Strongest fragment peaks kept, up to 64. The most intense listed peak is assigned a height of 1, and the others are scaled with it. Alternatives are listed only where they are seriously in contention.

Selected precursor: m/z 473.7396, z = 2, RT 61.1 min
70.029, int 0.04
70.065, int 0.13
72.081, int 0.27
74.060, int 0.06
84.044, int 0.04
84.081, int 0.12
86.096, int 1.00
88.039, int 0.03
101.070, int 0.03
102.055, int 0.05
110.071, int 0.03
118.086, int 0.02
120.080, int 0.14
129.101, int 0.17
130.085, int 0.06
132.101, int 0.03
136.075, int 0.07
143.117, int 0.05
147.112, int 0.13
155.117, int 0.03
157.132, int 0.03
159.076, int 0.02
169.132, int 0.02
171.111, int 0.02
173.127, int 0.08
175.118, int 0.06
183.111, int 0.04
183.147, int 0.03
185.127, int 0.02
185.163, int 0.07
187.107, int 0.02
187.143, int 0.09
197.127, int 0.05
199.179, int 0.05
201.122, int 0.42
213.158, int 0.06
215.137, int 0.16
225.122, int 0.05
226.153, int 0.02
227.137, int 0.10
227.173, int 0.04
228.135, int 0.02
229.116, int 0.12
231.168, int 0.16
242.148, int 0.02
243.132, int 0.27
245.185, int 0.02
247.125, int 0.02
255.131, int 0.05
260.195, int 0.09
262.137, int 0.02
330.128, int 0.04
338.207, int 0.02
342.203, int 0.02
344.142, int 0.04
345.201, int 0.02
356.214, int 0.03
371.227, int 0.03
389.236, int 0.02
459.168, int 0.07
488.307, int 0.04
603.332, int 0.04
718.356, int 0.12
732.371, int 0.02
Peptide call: DLDDVLEK
Match probability: 90%
Close rivals: n/a
Mods: none; Elemental formula: C40H67N9O17; Explained intensity: 65%; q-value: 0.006; Residues whose order the peaks leave open: D1-L2, L6-E7
Fragment ions:
70.029, int 0.04 ?
70.065, int 0.13 ?
72.081, int 0.27 immonium V
74.060, int 0.06 ?
84.044, int 0.04 immonium E-18
84.081, int 0.12 immonium K-17
86.096, int 1.00 immonium L/I
88.039, int 0.03 a1
101.070, int 0.03 ?
102.055, int 0.05 immonium E
110.071, int 0.03 ?
118.086, int 0.02 ?
120.080, int 0.14 ?
129.101, int 0.17 y1-18
130.085, int 0.06 y1-17
132.101, int 0.03 ?
136.075, int 0.07 ?
143.117, int 0.05 ?
147.112, int 0.13 y1
155.117, int 0.03 ?
157.132, int 0.03 ?
159.076, int 0.02 ?
169.132, int 0.02 ?
171.111, int 0.02 ?
173.127, int 0.08 ?
175.118, int 0.06 ?
183.111, int 0.04 ?
183.147, int 0.03 ?
185.127, int 0.02 ?
185.163, int 0.07 int. VL-28
187.107, int 0.02 ?
187.143, int 0.09 ?
197.127, int 0.05 ?
199.179, int 0.05 ?
201.122, int 0.42 a2
213.158, int 0.06 int. VL
215.137, int 0.16 int. LE-28
225.122, int 0.05 int. LE-18
226.153, int 0.02 ?
227.137, int 0.10 ?
227.173, int 0.04 ?
228.135, int 0.02 ?
229.116, int 0.12 b2
231.168, int 0.16 ?
242.148, int 0.02 ?
243.132, int 0.27 int. LE
245.185, int 0.02 ?
247.125, int 0.02 ?
255.131, int 0.05 ?
260.195, int 0.09 ?
262.137, int 0.02 ?
330.128, int 0.04 int. DDV
338.207, int 0.02 ?
342.203, int 0.02 ?
344.142, int 0.04 b3
345.201, int 0.02 ?
356.214, int 0.03 ?
371.227, int 0.03 y3-18
389.236, int 0.02 y3
459.168, int 0.07 b4
488.307, int 0.04 y4
603.332, int 0.04 y5
718.356, int 0.12 y6
732.371, int 0.02 ?

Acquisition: The sample was taken from Homo sapiens. Proteolytic enzyme: trypsin. Instrument: Q Exactive Plus, HCD.